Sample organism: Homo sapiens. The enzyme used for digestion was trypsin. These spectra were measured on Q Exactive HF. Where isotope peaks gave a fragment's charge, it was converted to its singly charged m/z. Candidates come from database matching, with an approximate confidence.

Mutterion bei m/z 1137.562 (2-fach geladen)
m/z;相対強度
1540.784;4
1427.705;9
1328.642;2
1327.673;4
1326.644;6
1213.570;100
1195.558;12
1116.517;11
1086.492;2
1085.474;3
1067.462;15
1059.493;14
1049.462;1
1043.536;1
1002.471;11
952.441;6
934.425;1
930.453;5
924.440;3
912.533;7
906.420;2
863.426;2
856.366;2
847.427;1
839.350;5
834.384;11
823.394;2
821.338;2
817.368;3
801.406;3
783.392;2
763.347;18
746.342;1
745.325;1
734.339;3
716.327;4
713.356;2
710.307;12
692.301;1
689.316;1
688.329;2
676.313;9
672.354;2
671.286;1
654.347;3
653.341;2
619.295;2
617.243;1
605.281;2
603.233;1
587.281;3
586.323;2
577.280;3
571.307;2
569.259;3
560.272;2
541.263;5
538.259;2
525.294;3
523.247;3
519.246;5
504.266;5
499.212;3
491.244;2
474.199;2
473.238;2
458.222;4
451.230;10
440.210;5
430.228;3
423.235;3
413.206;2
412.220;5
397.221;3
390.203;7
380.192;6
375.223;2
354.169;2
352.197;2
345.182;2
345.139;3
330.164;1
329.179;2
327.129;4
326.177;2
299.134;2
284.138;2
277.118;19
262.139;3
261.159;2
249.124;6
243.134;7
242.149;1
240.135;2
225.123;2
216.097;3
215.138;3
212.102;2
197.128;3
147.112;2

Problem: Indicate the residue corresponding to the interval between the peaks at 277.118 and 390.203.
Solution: For a gap of 113.085, the match is leucine or isoleucine (L/I), with residue mass 113.084.

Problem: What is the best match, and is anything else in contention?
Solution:
- FELESGALTLPGGPAASGDELDK: 0.99

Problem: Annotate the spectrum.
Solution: y1 = 147.112, int LT-H2O = 197.128, int PGG = 212.102, int LT = 215.138, int SGA = 216.097, int EL-H2O = 225.123, int PAA = 240.135, int GAL = 242.149, int EL = 243.134, a2 = 249.124, y2 = 262.139, b2 = 277.118, int SGAL = 329.179, int LES = 330.164, int ESGA = 345.139, y3 = 375.223, int PGGPA = 380.192, b3 = 390.203, int PGGPAA = 451.230, int PAASGD = 499.212, y4 = 504.266, b4 = 519.246, y5 = 619.295, y6 = 676.313, b7-H2O = 716.327, b7 = 734.339, y7 = 763.347, y8 = 834.384, b8 = 847.427, b9-H2O = 930.453, y10 = 1002.471, b10-H2O = 1043.536, y11 = 1059.493, y12 = 1116.517, y13-H2O = 1195.558, y13 = 1213.570, y14 = 1326.644, y15 = 1427.705, y16 = 1540.784

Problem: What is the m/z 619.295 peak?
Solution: That peak, m/z 619.295, is y5: the last 5 residues (DELDK), charge 1+.

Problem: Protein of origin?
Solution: Histone-lysine N-methyltransferase 2D (KMT2D, O14686), residues 3213 to 3235.

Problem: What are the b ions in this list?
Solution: b2, b3, b4, b7 and b8.

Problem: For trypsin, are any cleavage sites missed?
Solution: No missed sites.